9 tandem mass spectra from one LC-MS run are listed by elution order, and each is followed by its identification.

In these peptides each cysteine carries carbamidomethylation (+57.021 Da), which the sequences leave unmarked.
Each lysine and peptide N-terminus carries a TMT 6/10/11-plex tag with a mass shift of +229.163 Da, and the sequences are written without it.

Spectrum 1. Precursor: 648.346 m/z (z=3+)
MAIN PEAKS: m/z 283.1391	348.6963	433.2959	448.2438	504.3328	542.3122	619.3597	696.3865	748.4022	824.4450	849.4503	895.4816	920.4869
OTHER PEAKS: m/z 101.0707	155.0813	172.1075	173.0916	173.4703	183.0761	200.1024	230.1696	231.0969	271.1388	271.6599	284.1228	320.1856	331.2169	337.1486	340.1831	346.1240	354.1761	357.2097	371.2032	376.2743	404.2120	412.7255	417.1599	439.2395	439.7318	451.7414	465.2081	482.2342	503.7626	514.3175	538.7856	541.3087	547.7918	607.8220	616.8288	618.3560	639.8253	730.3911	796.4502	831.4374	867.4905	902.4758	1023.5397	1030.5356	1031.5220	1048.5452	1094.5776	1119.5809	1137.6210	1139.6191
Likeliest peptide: TPNPGQAQATEDAGK - 99%
Ion assignments: 101.0707 is imm. Q | 155.0813 is int. PG | 172.1075 is int. QA-CO | 173.0916 is int. AT | 200.1024 is int. QA | 230.1696 is cleaved tag | 231.0969 is int. TE | 271.1388 is int. AQA | 283.1391 is int. PGQ | 331.2169 is b1 | 346.1240 is int. TED | 354.1761 is int. PGQA | 376.2743 is y1 | 417.1599 is int. ATED | 433.2959 is y2 | 451.7414 is y7-H2O^2 | 482.2342 is int. PGQAQ | 504.3328 is y3 | 514.3175 is a3 | 542.3122 is b3 | 619.3597 is y4 | 696.3865 is b5 | 730.3911 is y5-H2O | 748.4022 is y5 | 796.4502 is a6 | 824.4450 is b6 | 831.4374 is y6-H2O | 849.4503 is y6 | 867.4905 is a7 | 895.4816 is b7 | 902.4758 is y7-H2O | 920.4869 is y7 | 1023.5397 is b8 | 1030.5356 is y8-H2O | 1031.5220 is y8-NH3 | 1048.5452 is y8 | 1094.5776 is b9 | 1119.5809 is y9

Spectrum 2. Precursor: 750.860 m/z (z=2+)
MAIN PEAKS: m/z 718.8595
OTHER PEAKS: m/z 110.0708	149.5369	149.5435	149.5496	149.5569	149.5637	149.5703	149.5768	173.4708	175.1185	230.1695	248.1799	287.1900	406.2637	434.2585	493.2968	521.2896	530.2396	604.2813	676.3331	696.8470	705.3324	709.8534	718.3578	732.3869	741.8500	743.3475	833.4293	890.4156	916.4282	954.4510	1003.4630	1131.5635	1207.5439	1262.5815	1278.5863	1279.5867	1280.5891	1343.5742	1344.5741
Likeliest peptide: GFSM[+15.9949]QTGPSGMR - 90%
Ion assignments: 175.1185 is y1 | 230.1695 is cleaved tag | 287.1900 is b1 | 406.2637 is a2 | 434.2585 is b2 | 493.2968 is a3 | 521.2896 is b3 | 530.2396 is y5-NH3 | 604.2813 is y6 | 705.3324 is y7 | 718.8595 is prec-CH4SO^2 | 732.3869 is b5-CH4SO | 741.8500 is prec-H2O^2 | 833.4293 is b6-CH4SO | 916.4282 is y9-CH4SO | 954.4510 is b7 | 1003.4630 is y10-CH4SO | 1131.5635 is b10-CH4SO

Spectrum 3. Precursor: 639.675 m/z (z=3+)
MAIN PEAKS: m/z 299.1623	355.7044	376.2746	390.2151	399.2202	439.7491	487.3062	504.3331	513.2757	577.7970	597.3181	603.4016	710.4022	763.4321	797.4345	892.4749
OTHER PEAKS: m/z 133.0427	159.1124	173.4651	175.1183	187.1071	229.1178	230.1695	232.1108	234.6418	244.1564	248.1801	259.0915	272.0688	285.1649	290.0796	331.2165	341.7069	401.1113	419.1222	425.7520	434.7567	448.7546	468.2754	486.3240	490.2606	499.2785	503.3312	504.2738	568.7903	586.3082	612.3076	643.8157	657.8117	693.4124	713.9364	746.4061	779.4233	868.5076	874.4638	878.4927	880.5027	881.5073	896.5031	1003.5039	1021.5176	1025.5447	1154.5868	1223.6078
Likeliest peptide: THELSVEECVQK - 99%
Ion assignments: 133.0427 is imm. C(cam) | 159.1124 is int. SV-CO | 187.1071 is int. SV | 229.1178 is int. VE | 230.1695 is cleaved tag | 234.6418 is b2^2 | 244.1564 is y2-NH3^2 | 259.0915 is int. EE | 272.0688 is int. EC-H2O | 290.0796 is int. EC | 299.1623 is b3^2 | 331.2165 is b1 | 355.7044 is b4^2 | 376.2746 is y1 | 390.2151 is b5-H2O^2 | 399.2202 is b5^2 | 401.1113 is int. EEC-H2O | 419.1222 is int. EEC | 439.7491 is b6-H2O^2 | 448.7546 is b6^2 | 468.2754 is b2 | 486.3240 is y2-H2O | 487.3062 is y2-NH3 | 504.2738 is b7-H2O^2 | 504.3331 is y2 | 513.2757 is b7^2 | 568.7903 is b8-H2O^2 | 577.7970 is b8^2 | 597.3181 is b3 | 603.4016 is y3 | 657.8117 is b9^2 | 710.4022 is b4 | 746.4061 is y4-NH3 | 763.4321 is y4 | 779.4233 is b5-H2O | 797.4345 is b5 | 868.5076 is a6 | 874.4638 is y5-H2O | 878.4927 is b6-H2O | 892.4749 is y5 | 896.5031 is b6 | 1003.5039 is y6-H2O | 1021.5176 is y6 | 1025.5447 is b7 | 1154.5868 is b8

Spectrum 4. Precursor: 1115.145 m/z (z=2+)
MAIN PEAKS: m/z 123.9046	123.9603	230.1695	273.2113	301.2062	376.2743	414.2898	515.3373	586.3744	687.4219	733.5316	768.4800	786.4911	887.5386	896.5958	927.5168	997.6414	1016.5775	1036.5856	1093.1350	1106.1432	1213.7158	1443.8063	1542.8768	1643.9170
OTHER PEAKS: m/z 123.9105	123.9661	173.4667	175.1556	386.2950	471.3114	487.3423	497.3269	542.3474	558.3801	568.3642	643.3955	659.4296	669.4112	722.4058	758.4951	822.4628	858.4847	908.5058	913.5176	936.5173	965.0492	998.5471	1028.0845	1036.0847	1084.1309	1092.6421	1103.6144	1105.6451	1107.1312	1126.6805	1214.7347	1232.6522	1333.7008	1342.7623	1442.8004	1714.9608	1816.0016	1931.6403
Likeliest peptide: ALTATVTESETYKK - 99%
Ion assignments: 230.1695 is cleaved tag | 273.2113 is a1 | 301.2062 is b1 | 376.2743 is y1 | 386.2950 is a2 | 414.2898 is b2 | 487.3423 is a3 | 497.3269 is b3-H2O | 515.3373 is b3 | 558.3801 is a4 | 568.3642 is b4-H2O | 586.3744 is b4 | 659.4296 is a5 | 669.4112 is b5-H2O | 687.4219 is b5 | 722.4058 is y8^2 | 733.5316 is y2 | 758.4951 is a6 | 768.4800 is b6-H2O | 786.4911 is b6 | 822.4628 is y10^2 | 887.5386 is b7 | 896.5958 is y3 | 908.5058 is y12^2 | 927.5168 is b13^2 | 965.0492 is y13^2 | 997.6414 is y4 | 1016.5775 is b8 | 1103.6144 is b9 | 1106.1432 is prec-H2O^2 | 1126.6805 is y5 | 1213.7158 is y6 | 1232.6522 is b10 | 1333.7008 is b11 | 1342.7623 is y7 | 1443.8063 is y8 | 1542.8768 is y9 | 1643.9170 is y10 | 1714.9608 is y11 | 1816.0016 is y12

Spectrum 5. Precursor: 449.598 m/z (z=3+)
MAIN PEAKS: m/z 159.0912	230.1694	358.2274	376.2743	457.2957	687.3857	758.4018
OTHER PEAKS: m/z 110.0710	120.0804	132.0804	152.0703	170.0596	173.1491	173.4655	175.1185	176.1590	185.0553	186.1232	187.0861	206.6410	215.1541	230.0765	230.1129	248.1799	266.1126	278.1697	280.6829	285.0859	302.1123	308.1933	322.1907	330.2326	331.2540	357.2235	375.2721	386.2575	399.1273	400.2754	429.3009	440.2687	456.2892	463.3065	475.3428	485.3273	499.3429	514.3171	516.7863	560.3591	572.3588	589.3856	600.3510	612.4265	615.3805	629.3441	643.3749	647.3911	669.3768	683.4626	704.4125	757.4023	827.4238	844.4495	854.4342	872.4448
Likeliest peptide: QVWDNVK - 99%
Ion assignments: 159.0912 is imm. W | 230.0765 is int. DN | 230.1694 is cleaved tag | 302.1123 is int. WD | 330.2326 is a1 | 358.2274 is b1 | 376.2743 is y1 | 429.3009 is a2 | 440.2687 is b2-NH3 | 457.2957 is b2 | 475.3428 is y2 | 572.3588 is y3-NH3 | 589.3856 is y3 | 615.3805 is a3 | 643.3749 is b3 | 687.3857 is y4-NH3 | 704.4125 is y4 | 758.4018 is b4 | 844.4495 is a5 | 854.4342 is b5-H2O | 872.4448 is b5

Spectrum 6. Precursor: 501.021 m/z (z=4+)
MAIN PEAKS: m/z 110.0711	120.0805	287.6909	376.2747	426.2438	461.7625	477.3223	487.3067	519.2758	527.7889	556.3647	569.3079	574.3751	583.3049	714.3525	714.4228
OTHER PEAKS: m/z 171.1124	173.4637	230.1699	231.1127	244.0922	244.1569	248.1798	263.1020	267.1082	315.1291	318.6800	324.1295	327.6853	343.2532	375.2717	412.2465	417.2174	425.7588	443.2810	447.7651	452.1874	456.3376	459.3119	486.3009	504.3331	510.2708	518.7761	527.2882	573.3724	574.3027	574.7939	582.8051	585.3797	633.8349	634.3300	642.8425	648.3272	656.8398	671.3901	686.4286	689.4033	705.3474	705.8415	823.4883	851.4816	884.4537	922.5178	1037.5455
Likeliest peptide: LLEEHADQFDPTK - 99%
Ion assignments: 110.0711 is imm. H | 120.0805 is imm. F | 230.1699 is cleaved tag | 244.0922 is int. DQ | 263.1020 is int. FD | 267.1082 is int. EH | 287.6909 is y3^2 | 315.1291 is int. ADQ | 324.1295 is int. HAD | 343.2532 is b1 | 376.2747 is y1 | 426.2438 is b5^2 | 452.1874 is int. HADQ | 456.3376 is b2 | 459.3119 is y2-H2O | 461.7625 is b6^2 | 477.3223 is y2 | 510.2708 is b7-H2O^2 | 519.2758 is b7^2 | 556.3647 is y3-H2O | 574.3027 is b8-H2O^2 | 574.3751 is y3 | 574.7939 is b8-NH3^2 | 583.3049 is b8^2 | 585.3797 is b3 | 648.3272 is b9-NH3^2 | 656.8398 is b9^2 | 671.3901 is y4-H2O | 686.4286 is a4 | 689.4033 is y4 | 705.3474 is b10-H2O^2 | 705.8415 is b10-NH3^2 | 714.3525 is b10^2 | 714.4228 is b4 | 823.4883 is a5 | 851.4816 is b5 | 922.5178 is b6 | 1037.5455 is b7

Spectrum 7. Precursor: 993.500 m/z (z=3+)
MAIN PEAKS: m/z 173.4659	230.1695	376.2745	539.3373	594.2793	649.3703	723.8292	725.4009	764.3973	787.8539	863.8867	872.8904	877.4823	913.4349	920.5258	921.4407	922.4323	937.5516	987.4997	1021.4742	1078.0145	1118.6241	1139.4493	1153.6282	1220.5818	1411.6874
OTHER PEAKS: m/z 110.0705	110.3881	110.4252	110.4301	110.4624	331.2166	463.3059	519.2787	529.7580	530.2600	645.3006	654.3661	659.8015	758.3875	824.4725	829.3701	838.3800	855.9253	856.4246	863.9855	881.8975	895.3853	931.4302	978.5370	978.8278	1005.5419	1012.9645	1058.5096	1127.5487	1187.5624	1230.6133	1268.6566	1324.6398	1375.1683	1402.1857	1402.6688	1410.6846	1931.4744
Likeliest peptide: TGMSCEEDLTKDTDIVADYK - 99%
Ion assignments: 230.1695 is cleaved tag | 331.2166 is b1 | 376.2745 is y1 | 519.2787 is b3 | 539.3373 is y2 | 654.3661 is y3 | 725.4009 is y4 | 824.4725 is y5 | 855.9253 is b11^2 | 856.4246 is b11^2 iso1 | 863.9855 is y11^2 | 895.3853 is b6 | 913.4349 is b12^2 | 920.5258 is y12^2 | 937.5516 is y6 | 987.4997 is prec-H2O^3 | 1012.9645 is b14-NH3^2 | 1021.4742 is b14^2 | 1078.0145 is b15^2 | 1127.5487 is b16^2 | 1139.4493 is b8 | 1153.6282 is y8 | 1220.5818 is b18^2 | 1230.6133 is y17^2 | 1268.6566 is y9 | 1324.6398 is y19^2
Looks chimeric with: EGNDLYHEMQQTSVIQLDGESK [z=3] - 463.3059 is y2 | 645.3006 is b4 | 649.3703 is y4 | 758.3875 is b5 | 764.3973 is y5 | 877.4823 is y6 | 1005.5419 is y7 | 1058.5096 is b7 | 1118.6241 is y8

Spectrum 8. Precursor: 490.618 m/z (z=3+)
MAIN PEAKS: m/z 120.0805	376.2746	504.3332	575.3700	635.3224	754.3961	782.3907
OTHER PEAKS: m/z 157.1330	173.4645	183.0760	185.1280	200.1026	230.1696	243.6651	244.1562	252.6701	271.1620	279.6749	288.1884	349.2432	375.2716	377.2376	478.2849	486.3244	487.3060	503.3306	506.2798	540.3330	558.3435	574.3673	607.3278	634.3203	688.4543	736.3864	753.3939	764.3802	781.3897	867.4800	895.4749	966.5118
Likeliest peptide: FEEFLAQK - 99%
Ion assignments: 120.0805 is imm. F | 157.1330 is int. LA-CO | 185.1280 is int. LA | 200.1026 is int. AQ | 230.1696 is cleaved tag | 244.1562 is y2-NH3^2 | 252.6701 is y2^2 | 279.6749 is y3-NH3^2 | 288.1884 is y3^2 | 349.2432 is a1 | 376.2746 is y1 | 377.2376 is b1 | 478.2849 is a2 | 486.3244 is y2-H2O | 487.3060 is y2-NH3 | 504.3332 is y2 | 506.2798 is b2 | 558.3435 is y3-NH3 | 575.3700 is y3 | 607.3278 is a3 | 635.3224 is b3 | 688.4543 is y4 | 754.3961 is a4 | 764.3802 is b4-H2O | 782.3907 is b4 | 867.4800 is a5 | 895.4749 is b5 | 966.5118 is b6

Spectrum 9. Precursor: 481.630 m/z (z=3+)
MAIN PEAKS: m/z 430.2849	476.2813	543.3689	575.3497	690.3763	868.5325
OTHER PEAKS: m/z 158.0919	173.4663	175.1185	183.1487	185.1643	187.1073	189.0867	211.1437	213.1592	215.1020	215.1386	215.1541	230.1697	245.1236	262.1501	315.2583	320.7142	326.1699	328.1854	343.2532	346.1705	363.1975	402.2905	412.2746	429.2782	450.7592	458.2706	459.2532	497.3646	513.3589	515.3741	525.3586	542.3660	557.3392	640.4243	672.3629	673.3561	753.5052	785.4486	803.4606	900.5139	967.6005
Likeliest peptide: ISIPIDVLTSR - 99%
Ion assignments: 158.0919 is y1-NH3 | 175.1185 is y1 | 183.1487 is int. IP-CO | 185.1643 is int. VL-CO | 187.1073 is int. DV-CO | 189.0867 is int. TS | 211.1437 is int. IP | 213.1592 is int. VL | 215.1020 is int. DV | 215.1386 is int. LT | 230.1697 is cleaved tag | 245.1236 is y2-NH3 | 262.1501 is y2 | 315.2583 is a1 | 326.1699 is int. PID | 328.1854 is int. IDV | 343.2532 is b1 | 346.1705 is y3-NH3 | 363.1975 is y3 | 402.2905 is a2 | 412.2746 is b2-H2O | 430.2849 is b2 | 450.7592 is y8^2 | 458.2706 is y4-H2O | 459.2532 is y4-NH3 | 476.2813 is y4 | 515.3741 is a3 | 525.3586 is b3-H2O | 543.3689 is b3 | 557.3392 is y5-H2O | 575.3497 is y5 | 640.4243 is b4 | 672.3629 is y6-H2O | 673.3561 is y6-NH3 | 690.3763 is y6 | 753.5052 is b5 | 785.4486 is y7-H2O | 803.4606 is y7 | 868.5325 is b6 | 900.5139 is y8 | 967.6005 is b7

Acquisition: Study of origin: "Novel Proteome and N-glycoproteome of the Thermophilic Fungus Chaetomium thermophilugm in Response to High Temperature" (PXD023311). Taxon: Thermochaetoides thermophila. Experimental condition: strain: CGMCC 3.17990; material: mycelium; medium: CCM medium; time: 3 days growth; temperature: 30, 50 and 55 °C mixed in one TMT set; fraction: 7. Proteins were cut into peptides with trypsin. Instrument: Q Exactive Plus; fragmentation: HCD.